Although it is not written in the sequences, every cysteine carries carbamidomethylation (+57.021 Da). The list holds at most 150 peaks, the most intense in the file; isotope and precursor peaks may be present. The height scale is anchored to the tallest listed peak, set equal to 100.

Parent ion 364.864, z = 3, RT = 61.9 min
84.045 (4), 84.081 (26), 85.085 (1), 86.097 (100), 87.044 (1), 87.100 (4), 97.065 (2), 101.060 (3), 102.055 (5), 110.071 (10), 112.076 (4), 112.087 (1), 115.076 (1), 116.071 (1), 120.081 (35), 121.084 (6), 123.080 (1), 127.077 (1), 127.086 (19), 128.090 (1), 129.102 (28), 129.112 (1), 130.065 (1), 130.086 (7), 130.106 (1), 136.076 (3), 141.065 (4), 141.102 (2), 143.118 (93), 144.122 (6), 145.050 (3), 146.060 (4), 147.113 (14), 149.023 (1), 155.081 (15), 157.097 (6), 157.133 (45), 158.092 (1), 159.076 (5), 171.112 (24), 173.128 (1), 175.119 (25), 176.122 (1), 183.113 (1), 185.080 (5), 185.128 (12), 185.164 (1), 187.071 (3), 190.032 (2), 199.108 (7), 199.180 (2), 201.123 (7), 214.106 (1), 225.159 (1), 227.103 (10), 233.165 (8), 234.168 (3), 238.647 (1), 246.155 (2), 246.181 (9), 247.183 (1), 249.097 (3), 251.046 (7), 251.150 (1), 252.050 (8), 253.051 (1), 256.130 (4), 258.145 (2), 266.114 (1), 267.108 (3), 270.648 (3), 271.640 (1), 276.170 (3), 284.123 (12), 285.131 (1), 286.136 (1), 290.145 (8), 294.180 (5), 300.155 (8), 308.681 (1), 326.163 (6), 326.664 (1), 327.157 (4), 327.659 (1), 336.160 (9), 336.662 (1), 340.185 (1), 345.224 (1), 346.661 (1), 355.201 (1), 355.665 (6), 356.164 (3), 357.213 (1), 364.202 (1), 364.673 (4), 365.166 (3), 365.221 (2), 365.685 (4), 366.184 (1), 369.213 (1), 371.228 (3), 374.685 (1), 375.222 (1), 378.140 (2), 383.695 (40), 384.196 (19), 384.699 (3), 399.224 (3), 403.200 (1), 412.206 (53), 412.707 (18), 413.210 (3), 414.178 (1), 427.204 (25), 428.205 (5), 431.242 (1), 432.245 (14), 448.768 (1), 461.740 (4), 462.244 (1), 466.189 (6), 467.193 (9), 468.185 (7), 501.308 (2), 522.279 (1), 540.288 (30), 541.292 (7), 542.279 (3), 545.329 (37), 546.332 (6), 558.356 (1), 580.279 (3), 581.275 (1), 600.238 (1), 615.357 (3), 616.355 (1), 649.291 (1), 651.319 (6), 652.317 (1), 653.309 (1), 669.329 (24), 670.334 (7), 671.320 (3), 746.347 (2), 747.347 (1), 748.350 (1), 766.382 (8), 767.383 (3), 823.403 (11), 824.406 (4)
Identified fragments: 84.045 imm. E-H2O; 86.097 imm. L/I; 87.100 imm. L/I iso1; 102.055 imm. E; 110.071 imm. H; 112.087 imm. R-NH3; 127.086 GP-CO internal; 128.090 GP-CO internal iso1; 129.102 VG-CO internal; 129.112 imm. R; 143.118 a2; 144.122 a2 iso1; 155.081 GP internal; 157.097 VG internal; 158.092 y1-NH3; 171.112 b2; 175.119 y1; 176.122 y1 iso1; 199.108 PE-CO internal; 214.106 y3^2; 227.103 PE internal; 251.150 LH internal; 266.114 GPE-H2O internal; 270.648 y4^2; 284.123 GPE internal; 290.145 y2; 326.163 y5-H2O^2; 326.664 y5-H2O^2 iso1; 340.185 PEL internal; 383.695 y6^2; 384.196 y6^2 iso1; 384.699 y6^2 iso2; 403.200 y7-H2O^2; 412.206 y7^2; 412.707 y7^2 iso1; 413.210 y7^2 iso2; 427.204 y3; 428.205 y3 iso1; 461.740 y8^2; 462.244 y8^2 iso1; 522.279 y4-H2O; 540.288 y4; 541.292 y4 iso1; 651.319 y5-H2O; 652.317 y5-H2O iso1; 669.329 y5; 670.334 y5 iso1; 766.382 y6; 767.383 y6 iso1; 823.403 y7; 824.406 y7 iso1
Likeliest peptide: GLVGPELHDR (confidence 99%)
Mods: none
Formula: C47H77N15O15
Matched intensity: 60%
Cleavages seen: 8 of 9
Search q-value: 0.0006
Neutral mass: 1091.570 Da
Residues whose order the peaks leave open: G1-L2

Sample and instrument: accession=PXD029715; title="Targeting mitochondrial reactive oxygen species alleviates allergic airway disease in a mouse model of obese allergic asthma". The study's record names Bos taurus and Mus musculus. For digestion, trypsin was used. Instrument for these spectra: Q Exactive Plus.